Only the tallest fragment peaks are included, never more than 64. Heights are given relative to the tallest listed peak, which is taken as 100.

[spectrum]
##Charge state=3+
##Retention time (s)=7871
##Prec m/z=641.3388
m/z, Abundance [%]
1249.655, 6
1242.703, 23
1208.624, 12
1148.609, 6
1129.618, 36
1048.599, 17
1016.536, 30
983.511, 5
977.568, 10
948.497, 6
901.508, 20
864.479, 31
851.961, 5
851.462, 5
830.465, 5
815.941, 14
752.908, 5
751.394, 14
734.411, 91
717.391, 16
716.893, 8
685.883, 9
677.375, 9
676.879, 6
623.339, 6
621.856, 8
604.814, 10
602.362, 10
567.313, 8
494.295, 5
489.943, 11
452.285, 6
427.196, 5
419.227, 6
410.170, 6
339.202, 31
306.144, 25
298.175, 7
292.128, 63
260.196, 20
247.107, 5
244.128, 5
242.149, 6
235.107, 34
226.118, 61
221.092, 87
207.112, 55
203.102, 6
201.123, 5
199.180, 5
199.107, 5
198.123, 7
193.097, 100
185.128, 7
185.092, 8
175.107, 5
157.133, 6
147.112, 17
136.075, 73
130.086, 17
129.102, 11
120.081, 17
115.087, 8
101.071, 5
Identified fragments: 147.11 y1, 260.20 y2, 602.36 y5, 717.39 y6, 830.47 y7, 901.51 y8, 1016.54 y9, 1129.62 y10, 1242.70 y11, 621.86 y11^2, 685.88 y12^2, 734.41 y13^2, 815.94 y14^2, 851.46 y15^2, 221.09 b2, 292.13 b3, 129.10 y1-18, 130.09 y1-17, 676.88 y12-18^2, 677.38 y12-17^2, 193.10 a2, 157.13 internal-AI-28, 185.13 internal-AI, 198.12 internal-PQ-28, 207.11 internal-YA-28, 226.12 internal-PQ, 235.11 internal-YA, 242.15 internal-QI, 339.20 internal-PQI, 452.29 internal-PQII, 567.31 internal-PQIID, 101.07 immonium Q, 136.08 immonium Y, 851.96 y15^2 isotope
Proposed peptide: GYAYPQIIDAIDRGEIK, 0.99
PTMs: none; Formula: C87H136N22O27; Precursor mass error: +0.0 ppm; Share of listed intensity explained: 77%; Neutral mass: 1920.995 Da; Stretches of unproven order: G1-Y2, R13-E15

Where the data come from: Experimental condition: organism: microbial mat metagenome (Epsilon- and Gammaproteobacteria); material: filamentous microbial biofilm; setting: shallow-water marine gas vent, about 3 m depth; extract: total protein, Laemmli buffer and urea, in-gel trypsin digest; method: label-free nanoLC-MS/MS, C18, Q Exactive HF, data-dependent acquisition. The digesting enzyme was trypsin.